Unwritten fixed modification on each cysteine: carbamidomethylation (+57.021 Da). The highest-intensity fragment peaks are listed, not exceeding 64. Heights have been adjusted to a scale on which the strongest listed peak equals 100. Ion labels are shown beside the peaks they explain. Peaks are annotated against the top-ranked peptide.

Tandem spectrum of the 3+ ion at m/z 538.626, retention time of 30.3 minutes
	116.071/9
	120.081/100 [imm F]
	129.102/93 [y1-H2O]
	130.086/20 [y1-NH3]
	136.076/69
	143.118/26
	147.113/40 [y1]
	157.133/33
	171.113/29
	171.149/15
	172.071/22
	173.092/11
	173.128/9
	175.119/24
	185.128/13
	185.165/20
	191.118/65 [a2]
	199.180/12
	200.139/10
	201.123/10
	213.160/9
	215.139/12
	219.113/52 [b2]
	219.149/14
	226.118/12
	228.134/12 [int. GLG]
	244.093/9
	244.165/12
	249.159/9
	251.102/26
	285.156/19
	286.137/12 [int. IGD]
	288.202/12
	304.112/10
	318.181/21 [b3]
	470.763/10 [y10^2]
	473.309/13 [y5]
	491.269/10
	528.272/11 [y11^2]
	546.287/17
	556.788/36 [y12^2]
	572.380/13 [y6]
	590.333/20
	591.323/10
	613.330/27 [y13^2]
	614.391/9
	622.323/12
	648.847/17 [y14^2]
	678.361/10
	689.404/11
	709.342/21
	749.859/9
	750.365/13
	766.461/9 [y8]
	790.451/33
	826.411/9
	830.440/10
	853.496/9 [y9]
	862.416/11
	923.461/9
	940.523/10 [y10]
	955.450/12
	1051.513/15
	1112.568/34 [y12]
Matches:
- AFVAIGDSSGHVGLGVK | 99%
Modified residues: none
Calculated monoisotopic mass: 1612.8573 Da
Backbone bonds with an ion: 11 of 16
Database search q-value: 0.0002
Neutral mass: 1612.856 Da
Order not fixed by the main ion series: A1-F2, G10-H11, G13-V16

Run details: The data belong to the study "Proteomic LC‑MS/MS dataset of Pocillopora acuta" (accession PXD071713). Sample species: Pocillopora acuta. Sample details: material: whole larvae (pool of 10); time: stage 4 settler. Protease used: trypsin. Fragment spectra were generated by HCD and measured on Q Exactive HF.